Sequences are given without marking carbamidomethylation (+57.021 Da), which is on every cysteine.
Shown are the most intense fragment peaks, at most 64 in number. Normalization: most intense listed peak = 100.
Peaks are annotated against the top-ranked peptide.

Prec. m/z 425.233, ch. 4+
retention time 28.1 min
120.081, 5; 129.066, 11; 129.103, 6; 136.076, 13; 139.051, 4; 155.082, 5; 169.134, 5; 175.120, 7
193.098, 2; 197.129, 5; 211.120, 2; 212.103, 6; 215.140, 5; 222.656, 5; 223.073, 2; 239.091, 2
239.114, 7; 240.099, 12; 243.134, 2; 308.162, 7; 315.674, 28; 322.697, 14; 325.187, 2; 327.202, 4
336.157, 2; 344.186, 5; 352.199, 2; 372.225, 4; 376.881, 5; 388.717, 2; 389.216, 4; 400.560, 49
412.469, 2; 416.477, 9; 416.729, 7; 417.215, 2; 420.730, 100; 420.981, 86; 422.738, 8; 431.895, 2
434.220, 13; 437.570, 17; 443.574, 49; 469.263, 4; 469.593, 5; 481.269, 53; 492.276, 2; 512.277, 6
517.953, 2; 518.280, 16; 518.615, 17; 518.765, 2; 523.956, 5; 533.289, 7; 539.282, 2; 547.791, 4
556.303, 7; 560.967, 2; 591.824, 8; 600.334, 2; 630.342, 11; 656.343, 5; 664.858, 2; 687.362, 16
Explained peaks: y1 175.120 | y3^2+ 222.656 | y5^2+ 322.697 | y7^2+ 422.738 | y9^3+ 376.881 | y10^2+ 600.334 | y10^3+ 400.560 | y11^2+ 664.858 | y11^3+ 443.574 | y12^3+ 481.269 | y13^3+ 523.956 | y8-NH3^2+ 492.276 | y9-NH3^2+ 556.303 | y10-NH3^2+ 591.824 | y11-NH3^2+ 656.343 | b2-H2O 239.114 | b2-NH3 240.099 | b3-H2O 352.199 | b9-H2O^2+ 518.765 | precursor-H2O^4+ 420.730 | precursor-NH3^4+ 420.981 | internal LE-CO 215.140 | internal LE 243.134
Sequence: QQLEAQRAEAERLR (very high)
Mods: none
Chemical formula: C69H120N26O24
Calculated monoisotopic mass: 1696.8969 Da
Matched intensity: 62%
Backbone bonds with an ion: 9 of 13
Protein: Homer protein homolog 3 (HOMER3, Q9NSC5)
Organism: Homo sapiens
Observed mass: 1696.903 Da
Order not shown by the fragments: Q6-R7, A8-E9, A10-E11, R12-L13
Probably mixed in: YGPVMQR/2 at m/z 425.72, with b4 417.215 | y3 434.220 | y4 533.289 | y5 630.342 | y6 687.362

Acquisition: Sample organism: Homo sapiens. The digestion used trypsin. Fragmentation = HCD.